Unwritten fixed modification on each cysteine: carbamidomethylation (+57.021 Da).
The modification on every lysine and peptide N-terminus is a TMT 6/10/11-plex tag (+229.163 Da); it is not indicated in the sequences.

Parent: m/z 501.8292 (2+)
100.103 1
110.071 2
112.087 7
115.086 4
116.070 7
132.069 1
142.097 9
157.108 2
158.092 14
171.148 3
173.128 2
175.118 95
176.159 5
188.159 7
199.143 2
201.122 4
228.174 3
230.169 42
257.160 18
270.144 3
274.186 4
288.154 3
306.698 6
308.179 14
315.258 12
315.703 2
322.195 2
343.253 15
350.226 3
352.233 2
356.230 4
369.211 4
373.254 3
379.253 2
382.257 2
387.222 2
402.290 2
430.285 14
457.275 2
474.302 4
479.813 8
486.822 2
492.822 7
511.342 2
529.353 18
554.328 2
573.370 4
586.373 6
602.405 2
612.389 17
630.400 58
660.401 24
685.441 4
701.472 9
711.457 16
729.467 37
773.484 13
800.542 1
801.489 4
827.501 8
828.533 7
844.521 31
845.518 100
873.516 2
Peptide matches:
1. LSVTVVR | secure, 99%
Modifications: only the fixed ones | Elemental formula: C42[13C]4H84N11[15N]O12 | Calculated mass: 1001.6436 Da | Precursor error: +0.2 ppm | Explained intensity: 64% | Bonds covered: 6 of 6 | Residues the ladder does not order: none
Explained peaks:
175.118,y1
630.400,b4
230.169,intact tag
729.467,b5
660.401,y6
529.353,b3
257.160,y2-NH3
612.389,b4-H2O
711.457,b5-H2O
343.253,b1
158.092,y1-NH3
430.285,b2
315.258,a1
701.472,a5
492.822,prec-H2O 2+
112.087,immonium R-NH3
828.533,b6
356.230,y3-NH3
474.302,y4
573.370,y5
274.186,y2
201.122,int VT
288.154,int SVT
171.148,int VV-CO
373.254,y3
270.144,int SVT-H2O
157.108,y1-H2O
602.405,a4
199.143,int VV
387.222,int SVTV
457.275,y4-NH3
511.342,b3-H2O
402.290,a2
173.128,int VT-CO
322.195,y6-NH3 2+
800.542,a6

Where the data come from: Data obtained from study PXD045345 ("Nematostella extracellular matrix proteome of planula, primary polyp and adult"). Origin (species): Nematostella vectensis. Experimental condition: material: decellularized mesoglea (extracellular matrix). enzyme=trypsin. Analysis was carried out on Q Exactive.